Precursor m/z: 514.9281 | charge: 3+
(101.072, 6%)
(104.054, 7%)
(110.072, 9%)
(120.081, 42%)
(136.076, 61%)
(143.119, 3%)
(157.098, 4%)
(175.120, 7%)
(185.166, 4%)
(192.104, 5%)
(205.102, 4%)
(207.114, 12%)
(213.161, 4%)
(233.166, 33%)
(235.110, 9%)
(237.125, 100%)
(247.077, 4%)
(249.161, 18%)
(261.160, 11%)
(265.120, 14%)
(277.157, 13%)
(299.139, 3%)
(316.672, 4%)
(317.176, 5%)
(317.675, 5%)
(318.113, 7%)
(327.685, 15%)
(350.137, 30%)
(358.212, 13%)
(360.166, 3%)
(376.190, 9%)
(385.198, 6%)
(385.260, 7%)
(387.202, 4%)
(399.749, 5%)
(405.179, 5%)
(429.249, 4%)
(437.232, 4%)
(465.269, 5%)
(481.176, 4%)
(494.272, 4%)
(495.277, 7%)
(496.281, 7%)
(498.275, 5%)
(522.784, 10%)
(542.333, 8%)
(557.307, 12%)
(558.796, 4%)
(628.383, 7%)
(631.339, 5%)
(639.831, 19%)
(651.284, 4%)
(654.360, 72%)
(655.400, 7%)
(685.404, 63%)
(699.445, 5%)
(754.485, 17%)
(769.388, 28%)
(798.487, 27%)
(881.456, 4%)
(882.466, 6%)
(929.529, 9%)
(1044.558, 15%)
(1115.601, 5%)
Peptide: TYYADMLGIPRDK (prob. 99%)
Modifications: none; Elemental formula: C69H107N17O21S; Precursor mass error: +5.0 ppm; Explained intensity: 49%; Bonds covered: 7 of 12; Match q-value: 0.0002; Protein: NADH:ubiquinone oxidoreductase (C3Y92_00840, A0A4V0YQC9); Position in protein: 346-358
Annotated peaks: 104.054 (immonium M); 136.076 (immonium Y); 207.114 (YA-CO internal); 235.110 (YA internal); 237.125 (a2); 247.077 (DM internal); 265.120 (b2); 318.113 (ADM internal); 350.137 (YAD internal); 399.749 (y7(2+)); 465.269 (y8(2+)); 481.176 (YADM internal); 498.275 (y4-NH3); 522.784 (y9(2+)); 628.383 (y5); 639.831 (y11(2+)); 685.404 (y6); 798.487 (y7); 929.529 (y8); 1044.558 (y9); 1115.601 (y10)
Likely also present: YLVILAPNK [z=2] - 277.157 (b2); 358.212 (y3); 429.249 (y4); 542.333 (y5); 754.485 (y7)

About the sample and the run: Conditions of this sample: material: cells; genotype: wild type; treatment: electron donor: ethanol; dose: 20 mM; medium: sulfate basal medium with cobalt and vitamin B12; time: mid-exponential phase. Digest: trypsin. These are HCD spectra acquired on Orbitrap Exploris 480.